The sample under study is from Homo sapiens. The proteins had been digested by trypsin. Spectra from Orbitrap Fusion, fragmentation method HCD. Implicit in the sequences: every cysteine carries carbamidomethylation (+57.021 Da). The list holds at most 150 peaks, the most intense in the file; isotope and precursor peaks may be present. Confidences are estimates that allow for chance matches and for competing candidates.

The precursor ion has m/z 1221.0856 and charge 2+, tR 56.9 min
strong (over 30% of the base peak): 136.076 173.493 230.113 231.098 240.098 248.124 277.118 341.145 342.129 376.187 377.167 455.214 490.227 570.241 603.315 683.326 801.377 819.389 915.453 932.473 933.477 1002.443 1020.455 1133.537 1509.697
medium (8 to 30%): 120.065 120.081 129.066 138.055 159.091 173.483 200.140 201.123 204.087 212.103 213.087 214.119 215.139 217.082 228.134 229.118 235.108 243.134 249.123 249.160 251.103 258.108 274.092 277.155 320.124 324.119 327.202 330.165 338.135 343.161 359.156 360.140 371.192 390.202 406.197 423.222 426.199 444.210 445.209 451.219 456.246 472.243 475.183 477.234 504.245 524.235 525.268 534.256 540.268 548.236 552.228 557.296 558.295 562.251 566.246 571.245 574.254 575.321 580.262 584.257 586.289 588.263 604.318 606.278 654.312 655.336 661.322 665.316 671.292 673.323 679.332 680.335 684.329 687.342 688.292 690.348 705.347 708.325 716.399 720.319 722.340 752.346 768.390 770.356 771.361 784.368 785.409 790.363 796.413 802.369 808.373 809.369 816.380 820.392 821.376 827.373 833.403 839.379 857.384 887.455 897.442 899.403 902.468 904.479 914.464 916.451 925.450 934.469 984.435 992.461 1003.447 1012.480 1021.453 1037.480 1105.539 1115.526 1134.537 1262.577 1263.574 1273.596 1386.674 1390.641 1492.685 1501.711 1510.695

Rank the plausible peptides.
  FEVNISELPDEIDISSYIEQT (99%)

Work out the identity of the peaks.
120.065 y(1), 120.081 imm F, 136.076 imm Y, 230.113 y(2)-H2O, 231.098 y(2)-NH3, 248.124 y(2), 249.123 a(2), 277.118 b(2), 320.124 internal-SSY-H2O, 324.119 internal-PDE-H2O, 327.202 internal-VNI, 330.165 internal-ISE, 338.135 internal-SSY, 342.129 internal-PDE, 343.161 internal-EVN, 359.156 y(3)-H2O, 360.140 y(3)-NH3, 371.192 internal-IEQ, 376.187 b(3), 377.167 y(3), 406.197 internal-YIE, 444.210 internal-NISE, 451.219 internal-ISSY, 455.214 internal-ELPD, 456.246 internal-EVNI, 472.243 y(4)-H2O, 490.227 b(4), 534.256 internal-YIEQ, 570.241 internal-PDEID, 571.245 internal-PDEID 13C, 575.321 a(5), 586.289 b(5)-NH3, 603.315 b(5), 604.318 b(5) 13C, 673.323 b(6)-NH3, 683.326 internal-PDEIDI, 684.329 internal-PDEIDI 13C, 690.348 b(6), 722.340 y(6)-H2O, 801.377 b(7)-H2O, 802.369 b(7)-NH3, 809.369 y(7)-H2O, 819.389 b(7), 820.392 b(7) 13C, 827.373 y(7), 904.479 a(8), 914.464 b(8)-H2O, 915.453 b(8)-NH3, 916.451 b(8)-NH3 13C, 932.473 b(8), 933.477 b(8) 13C, 1037.480 y(9)-H2O, 1273.596 b(11), 1386.674 b(12), 1501.711 b(13), 1509.697 y(13), 1510.695 y(13) 13C

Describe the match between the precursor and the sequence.
Calculated m/z: 1221.0839; error: +1.4 ppm.

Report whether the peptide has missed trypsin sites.
No site was missed.

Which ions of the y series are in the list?
y1, y2, y3, y7 and y13.

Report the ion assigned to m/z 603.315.
Ion: b(5). m/z: 603.315. Corresponds to the first 5 residues (FEVNI), charge 1+.